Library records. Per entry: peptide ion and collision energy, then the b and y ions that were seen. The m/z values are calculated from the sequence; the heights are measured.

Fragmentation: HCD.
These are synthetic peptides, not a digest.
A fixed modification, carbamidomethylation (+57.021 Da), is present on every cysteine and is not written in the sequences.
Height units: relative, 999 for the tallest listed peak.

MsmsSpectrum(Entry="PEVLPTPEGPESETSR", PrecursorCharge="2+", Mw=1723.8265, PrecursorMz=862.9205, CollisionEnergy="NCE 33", mz=np.array([175.119, 227.103, 262.151, 326.171, 363.199, 439.255, 492.241, 536.308, 544.746, 579.273, 595.270, 637.356, 643.797, 700.339, 708.316, 805.369, 862.390, 991.433, 1088.485, 1189.533, 1286.586, 1399.670, 1498.738, 1627.781]), height=np.array([23, 644, 7, 961, 24, 165, 14, 19, 174, 52, 25, 22, 43, 85, 13, 33, 184, 23, 291, 61, 999, 94, 35, 9]), label=["y1", "b2", "y2", "b3", "y3", "b4", "y4", "b5", "y10²⁺", "y5", "y11²⁺", "b6", "y12²⁺", "y13²⁺", "y6", "y7", "y8", "y9", "y10", "y11", "y12", "y13", "y14", "y15"])

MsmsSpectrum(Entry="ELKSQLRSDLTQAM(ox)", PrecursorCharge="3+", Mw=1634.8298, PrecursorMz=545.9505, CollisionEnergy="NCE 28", mz=np.array([166.053, 237.090, 243.134, 365.149, 458.261, 466.197, 529.285, 585.828, 586.320, 636.351, 700.381, 735.899, 855.505, 1057.564, 1170.648, 1271.695]), height=np.array([999, 547, 48, 27, 7, 17, 46, 90, 39, 183, 377, 278, 6, 11, 14, 13]), label=["y1", "y2", "b2", "y3", "b4", "y4", "b9²⁺", "b10²⁺", "b5", "b11²⁺", "b12²⁺", "b13²⁺", "b7", "b9", "b10", "b11"])

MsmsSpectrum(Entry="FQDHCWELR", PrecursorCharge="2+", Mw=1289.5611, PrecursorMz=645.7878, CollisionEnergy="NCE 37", mz=np.array([175.119, 276.134, 288.203, 391.161, 417.246, 450.711, 508.224, 528.220, 572.254, 603.325, 688.251, 763.356, 900.414, 1003.373, 1015.441, 1143.500]), height=np.array([579, 144, 899, 87, 205, 332, 80, 66, 35, 497, 56, 999, 727, 44, 640, 51]), label=["y1", "b2", "y2", "b3", "y3", "y6²⁺", "y7²⁺", "b4", "y8²⁺", "y4", "b5", "y5", "y6", "b7", "y7", "y8"])

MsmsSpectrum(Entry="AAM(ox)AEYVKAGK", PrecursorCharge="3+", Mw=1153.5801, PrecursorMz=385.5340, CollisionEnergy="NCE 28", mz=np.array([143.081, 147.113, 204.134, 275.171, 290.117, 333.203, 397.724, 403.266, 433.243, 502.335, 506.760, 542.279, 665.398, 794.441, 865.478]), height=np.array([542, 264, 158, 416, 144, 144, 112, 354, 506, 212, 999, 328, 606, 399, 439]), label=["b2", "y1", "y2", "y3", "b3", "y6²⁺", "y7²⁺", "y4", "y8²⁺", "y5", "y9²⁺", "y10²⁺", "y6", "y7", "y8"])

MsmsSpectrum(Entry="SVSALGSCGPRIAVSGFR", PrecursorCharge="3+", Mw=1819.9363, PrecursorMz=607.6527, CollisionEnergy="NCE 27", mz=np.array([175.119, 187.108, 274.140, 345.177, 458.261, 466.241, 501.796, 530.307, 565.309, 602.314, 610.322, 653.838, 682.349, 738.891, 774.409, 817.925]), height=np.array([21, 314, 41, 42, 20, 8, 9, 27, 7, 36, 30, 91, 744, 353, 169, 999]), label=["y1", "b2", "b3", "b4", "b5", "y4", "y9²⁺", "y10²⁺", "y5", "b7", "y11²⁺", "y12²⁺", "y13²⁺", "y14²⁺", "y15²⁺", "y16²⁺"])

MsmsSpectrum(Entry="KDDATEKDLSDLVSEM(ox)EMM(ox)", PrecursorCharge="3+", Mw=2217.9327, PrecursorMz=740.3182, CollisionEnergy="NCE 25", mz=np.array([166.053, 244.129, 297.094, 359.156, 426.136, 552.264, 573.172, 609.778, 660.284, 666.320, 715.854, 759.370, 789.246, 823.891, 897.409, 961.930, 1027.451]), height=np.array([999, 25, 327, 35, 51, 30, 62, 98, 54, 252, 360, 50, 142, 121, 170, 551, 346]), label=["y1", "b2", "y2", "b3", "y3", "b10²⁺", "y4", "b11²⁺", "b6", "b12²⁺", "b13²⁺", "b14²⁺", "y6", "b15²⁺", "b16²⁺", "b17²⁺", "b18²⁺"])

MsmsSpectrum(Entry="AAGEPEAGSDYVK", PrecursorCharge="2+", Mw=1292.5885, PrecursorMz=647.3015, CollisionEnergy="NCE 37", mz=np.array([143.081, 147.113, 200.103, 246.181, 329.146, 409.245, 483.232, 524.271, 555.241, 611.304, 668.325, 739.362, 868.405, 965.457, 1094.500, 1151.521, 1222.559]), height=np.array([636, 199, 905, 142, 122, 221, 397, 107, 8, 98, 321, 624, 322, 999, 15, 62, 8]), label=["b2", "y1", "b3", "y2", "b4", "y3", "y9²⁺", "y4", "b6", "y5", "y6", "y7", "y8", "y9", "y10", "y11", "y12"])

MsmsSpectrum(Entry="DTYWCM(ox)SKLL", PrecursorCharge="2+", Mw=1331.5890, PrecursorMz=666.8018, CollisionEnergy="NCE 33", mz=np.array([132.102, 217.082, 245.186, 373.281, 380.145, 384.193, 460.313, 477.233, 558.764, 566.225, 601.254, 607.348, 726.255, 767.379, 953.458, 960.323, 1116.522, 1201.502]), height=np.array([647, 999, 627, 266, 257, 34, 191, 160, 78, 232, 35, 275, 122, 820, 562, 66, 157, 49]), label=["y1", "b2", "y2", "y3", "b3", "y6²⁺", "y4", "y7²⁺", "y8²⁺", "b4", "b9²⁺", "y5", "b5", "y6", "y7", "b7", "y8", "b9"])

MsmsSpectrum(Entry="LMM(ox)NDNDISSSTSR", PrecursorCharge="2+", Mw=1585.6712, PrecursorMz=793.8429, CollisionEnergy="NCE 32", mz=np.array([175.119, 245.132, 262.151, 363.199, 392.167, 450.231, 537.263, 621.237, 624.295, 671.781, 737.379, 850.307, 852.406, 966.449, 1081.476, 1195.519, 1325.535, 1342.554]), height=np.array([93, 207, 95, 103, 126, 175, 290, 43, 999, 71, 483, 18, 323, 417, 353, 585, 14, 151]), label=["y1", "b2", "y2", "y3", "b3", "y4", "y5", "b5", "y6", "y12²⁺", "y7", "b7", "y8", "y9", "y10", "y11", "b12", "y12"])

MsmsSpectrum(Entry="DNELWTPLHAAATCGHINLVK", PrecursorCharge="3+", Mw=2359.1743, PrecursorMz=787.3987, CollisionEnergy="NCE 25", mz=np.array([147.113, 230.077, 359.120, 470.755, 472.204, 473.308, 521.279, 556.798, 586.392, 592.316, 658.283, 696.364, 723.451, 759.331, 780.473, 801.433, 851.956, 887.902, 940.503, 944.996, 1001.538, 1041.551, 1058.007, 1066.059, 1107.542, 1112.588, 1183.625, 1254.662]), height=np.array([32, 169, 430, 8, 226, 12, 25, 10, 22, 10, 97, 70, 9, 58, 26, 631, 814, 9, 32, 999, 359, 33, 29, 108, 39, 35, 34, 36]), label=["y1", "b2", "b3", "y8²⁺", "b4", "y4", "y9²⁺", "y10²⁺", "y5", "y11²⁺", "b5", "y13²⁺", "y6", "b6", "y7", "y15²⁺", "y16²⁺", "b16²⁺", "y8", "y17²⁺", "y18²⁺", "y9", "b19²⁺", "y19²⁺", "b20²⁺", "y10", "y11", "y12"])

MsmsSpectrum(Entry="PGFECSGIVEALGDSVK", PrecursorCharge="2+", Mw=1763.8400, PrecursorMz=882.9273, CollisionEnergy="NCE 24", mz=np.array([147.113, 155.081, 246.181, 302.150, 333.213, 431.193, 448.240, 505.262, 591.223, 618.346, 678.255, 689.383, 732.356, 735.277, 805.890, 818.425, 848.361, 917.494, 947.429, 1030.578, 1076.472, 1087.599, 1147.509, 1174.631, 1260.593, 1334.662, 1432.641, 1463.705, 1519.673, 1618.742, 1667.795]), height=np.array([268, 244, 114, 343, 382, 789, 120, 568, 363, 321, 253, 493, 69, 90, 171, 617, 534, 999, 370, 192, 265, 470, 164, 605, 234, 647, 220, 226, 92, 98, 89]), label=["y1", "b2", "y2", "b3", "y3", "b4", "y4", "y5", "b5", "y6", "b6", "y7", "y14²⁺", "b7", "y15²⁺", "y8", "b8", "y9", "b9", "y10", "b10", "y11", "b11", "y12", "b12", "y13", "b14", "y14", "b15", "b16", "y16"])